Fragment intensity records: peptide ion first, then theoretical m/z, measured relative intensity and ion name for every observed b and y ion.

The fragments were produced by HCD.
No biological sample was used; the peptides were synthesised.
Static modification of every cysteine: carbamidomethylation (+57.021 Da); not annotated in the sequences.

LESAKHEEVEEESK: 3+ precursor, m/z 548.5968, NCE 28
* 147.113 | 0.017 [y1+]
* 234.145 | 0.117 [y2+]
* 243.134 | 0.231 [b2+]
* 330.166 | 0.015 [b3+]
* 333.682 | 0.007 [b6++]
* 360.674 | 0.008 [y6++]
* 363.187 | 0.017 [y3+]
* 398.203 | 0.030 [b7++]
* 462.725 | 0.061 [b8++]
* 492.230 | 0.028 [y4+]
* 512.259 | 0.029 [b9++]
* 558.246 | 0.042 [y9++]
* 576.780 | 0.019 [b10++]
* 621.273 | 0.061 [y5+]
* 622.294 | 0.050 [y10++]
* 641.302 | 0.035 [b11++]
* 657.812 | 0.042 [y11++]
* 666.357 | 0.006 [b6+]
* 701.328 | 1.000 [y12++]
* 705.823 | 0.093 [b12++]
* 720.341 | 0.055 [y6+]
* 749.339 | 0.015 [b13++]
* 765.850 | 0.377 [y13++]
* 849.384 | 0.033 [y7+]
* 924.442 | 0.008 [b8+]
* 978.426 | 0.023 [y8+]
* 1115.485 | 0.038 [y9+]

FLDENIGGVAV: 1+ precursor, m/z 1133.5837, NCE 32
* 189.123 | 0.111 [y2+]
* 261.160 | 0.424 [b2+]
* 376.187 | 0.815 [b3+]
* 505.229 | 0.496 [b4+]
* 619.272 | 1.000 [b5+]
* 732.356 | 0.532 [b6+]
* 846.399 | 0.170 [b8+]
* 945.468 | 0.069 [b9+]

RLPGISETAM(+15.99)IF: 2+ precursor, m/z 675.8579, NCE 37
* 166.086 | 0.385 [y1+]
* 270.192 | 0.270 [b2+]
* 279.170 | 0.368 [y2+]
* 312.695 | 0.040 [b6++]
* 377.216 | 0.029 [b7++]
* 424.267 | 0.087 [b4+]
* 426.206 | 0.077 [y3+]
* 427.740 | 0.159 [b8++]
* 463.259 | 0.058 [b9++]
* 536.776 | 0.027 [b10++]
* 537.351 | 0.508 [b5+]
* 624.383 | 0.167 [b6+]
* 753.425 | 0.414 [b7+]
* 854.473 | 0.331 [b8+]
* 925.510 | 1.000 [b9+]
* 927.449 | 0.039 [y8+]
* 1072.546 | 0.784 [b10+]

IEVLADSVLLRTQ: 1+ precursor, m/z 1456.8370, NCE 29
* 404.225 | 0.022 [y3+]
* 816.494 | 1.000 [y7+]
* 827.451 | 0.060 [b8+]
* 940.535 | 0.053 [b9+]
* 1209.720 | 0.091 [b11+]
* 1214.710 | 0.161 [y11+]
* 1310.768 | 0.105 [b12+]

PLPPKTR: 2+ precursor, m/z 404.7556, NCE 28
* 175.119 | 0.010 [y1+]
* 211.144 | 0.186 [b2+]
* 299.687 | 0.221 [y5++]
* 356.229 | 0.014 [y6++]
* 501.314 | 0.026 [y4+]
* 598.367 | 1.000 [y5+]
* 711.451 | 0.047 [y6+]

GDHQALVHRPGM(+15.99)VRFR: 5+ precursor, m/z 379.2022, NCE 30
* 173.056 | 0.015 [b2+]
* 175.119 | 0.110 [y1+]
* 255.109 | 0.016 [b5++]
* 289.182 | 0.034 [y4++]
* 310.115 | 0.082 [b3+]
* 322.187 | 0.038 [y2+]
* 345.527 | 0.018 [y8+++]
* 391.211 | 0.815 [y6++]
* 391.214 | 0.815 [y9+++]
* 424.237 | 1.000 [y10+++]
* 438.173 | 0.148 [b4+]
* 439.737 | 0.124 [y7++]
* 461.931 | 0.274 [y11+++]
* 485.610 | 0.044 [y12+++]
* 509.210 | 0.289 [b5+]
* 528.296 | 0.042 [y13+++]
* 622.294 | 0.084 [b6+]

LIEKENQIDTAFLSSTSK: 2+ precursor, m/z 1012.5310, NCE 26
* 147.113 | 0.056 [y1+]
* 227.175 | 0.251 [b2+]
* 234.145 | 0.140 [y2+]
* 335.193 | 0.188 [y3+]
* 356.218 | 0.183 [b3+]
* 422.225 | 0.354 [y4+]
* 484.313 | 0.151 [b4+]
* 509.257 | 0.636 [y5+]
* 592.812 | 0.034 [b10++]
* 613.356 | 0.374 [b5+]
* 622.341 | 0.378 [y6+]
* 701.864 | 0.049 [b12++]
* 727.398 | 0.220 [b6+]
* 758.406 | 0.053 [b13++]
* 769.409 | 0.460 [y7+]
* 834.926 | 0.922 [y15++]
* 840.446 | 0.242 [y8+]
* 855.457 | 0.331 [b7+]
* 899.447 | 1.000 [y16++]
* 941.494 | 0.637 [y9+]
* 955.989 | 0.171 [y17++]
* 968.541 | 0.333 [b8+]
* 1056.521 | 0.896 [y10+]
* 1083.568 | 0.420 [b9+]
* 1169.605 | 0.575 [y11+]
* 1184.616 | 0.101 [b10+]
* 1255.653 | 0.194 [b11+]
* 1297.663 | 0.287 [y12+]
* 1402.721 | 0.157 [b12+]
* 1411.706 | 0.526 [y13+]
* 1515.805 | 0.183 [b13+]
* 1540.749 | 0.503 [y14+]
* 1602.837 | 0.066 [b14+]
* 1668.844 | 0.112 [y15+]
* 1689.869 | 0.028 [b15+]
* 1790.917 | 0.044 [b16+]
* 1797.886 | 0.064 [y16+]

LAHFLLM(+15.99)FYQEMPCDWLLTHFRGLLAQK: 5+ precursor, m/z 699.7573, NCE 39
* 147.113 | 1.000 [y1+]
* 185.128 | 0.588 [b2+]
* 275.171 | 0.241 [y2+]
* 322.187 | 0.960 [b3+]
* 346.208 | 0.463 [y3+]
* 357.214 | 0.138 [y9+++]
* 459.293 | 0.251 [y4+]
* 469.256 | 0.904 [b4+]
* 535.317 | 0.221 [y9++]
* 582.340 | 0.981 [b5+]
* 585.841 | 0.400 [y10++]
* 642.383 | 0.517 [y11++]
* 652.349 | 0.258 [y16+++]
* 695.424 | 0.942 [b6+]
* 698.925 | 0.373 [y12++]
* 791.964 | 0.236 [y13++]
* 842.459 | 0.550 [b7+]
* 849.478 | 0.231 [y14++]
* 929.493 | 0.329 [y15++]
* 932.568 | 0.248 [y8+]
* 978.020 | 0.369 [y16++]
* 989.528 | 0.480 [b8+]
* 1043.540 | 0.198 [y17++]
* 1069.626 | 0.426 [y9+]
* 1170.674 | 0.345 [y10+]
* 1283.758 | 0.337 [y11+]